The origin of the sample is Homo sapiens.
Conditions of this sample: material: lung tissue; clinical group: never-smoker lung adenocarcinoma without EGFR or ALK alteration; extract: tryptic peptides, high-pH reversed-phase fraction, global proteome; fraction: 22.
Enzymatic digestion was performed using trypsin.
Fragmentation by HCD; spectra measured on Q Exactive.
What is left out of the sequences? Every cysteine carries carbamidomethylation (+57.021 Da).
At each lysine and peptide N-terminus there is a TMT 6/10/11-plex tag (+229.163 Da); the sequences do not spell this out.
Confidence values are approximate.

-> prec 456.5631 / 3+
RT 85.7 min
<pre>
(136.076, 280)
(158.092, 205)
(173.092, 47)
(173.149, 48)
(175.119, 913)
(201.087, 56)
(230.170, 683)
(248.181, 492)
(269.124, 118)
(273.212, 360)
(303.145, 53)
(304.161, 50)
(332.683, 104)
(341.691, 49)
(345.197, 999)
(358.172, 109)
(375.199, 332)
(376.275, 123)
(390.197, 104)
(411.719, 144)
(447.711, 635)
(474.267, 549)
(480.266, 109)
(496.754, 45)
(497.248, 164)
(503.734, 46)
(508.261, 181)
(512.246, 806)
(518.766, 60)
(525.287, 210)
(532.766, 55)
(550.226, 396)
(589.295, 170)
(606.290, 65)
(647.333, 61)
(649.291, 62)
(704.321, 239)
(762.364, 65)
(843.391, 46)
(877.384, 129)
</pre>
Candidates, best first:
- DYRDDVAER: almost certain, 99%
Modifications: only the fixed ones | Calculated monoisotopic mass: 1366.6680 Da | Error: -0.4 ppm | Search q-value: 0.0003 | Protein's organism: Homo sapiens | Measured neutral mass: 1366.667 Da | Residues the ladder does not order: none
Interpreted peaks: b1 = 345.197; y1 = 175.119; y8²⁺ = 512.246; cleaved tag = 230.170; b5²⁺ = 447.711; y4 = 474.267; internal-YRDD = 550.226; y3 = 375.199; immonium Y = 136.076; y6 = 704.321; y1-NH3 = 158.092; b2 = 508.261; y5 = 589.295; b6²⁺ = 497.248; b5-NH3 = 877.384; y3-NH3 = 358.172; a2 = 480.266; b4²⁺ = 390.197; b3²⁺ = 332.683; b4-NH3 = 762.364; b3-NH3 = 647.333; internal-AE = 201.087; b7²⁺ = 532.766; y2 = 304.161; internal-AE-CO = 173.092; y8-NH3²⁺ = 503.734; y7-NH3 = 843.391